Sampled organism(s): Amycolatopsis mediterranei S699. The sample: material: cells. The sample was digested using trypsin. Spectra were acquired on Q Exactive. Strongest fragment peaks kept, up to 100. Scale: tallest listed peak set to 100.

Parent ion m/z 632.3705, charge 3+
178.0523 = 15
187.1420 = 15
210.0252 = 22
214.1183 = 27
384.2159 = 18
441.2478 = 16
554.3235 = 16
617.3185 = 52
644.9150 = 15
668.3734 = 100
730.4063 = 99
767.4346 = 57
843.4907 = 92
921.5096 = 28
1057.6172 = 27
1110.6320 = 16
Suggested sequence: (cam)-VGLGGLNVATIILNEQVK
Probability correct: 70%
Could also be: other [30%]
Peak labels: 214.1183 b2 | 441.2478 b5 | 554.3235 b6 | 617.3185 y5 | 668.3734 b7 | 730.4063 y6 | 767.4346 b8 | 843.4907 y7 | 921.5096 b10-H2O | 1057.6172 y9 | 1110.6320 y10-H2O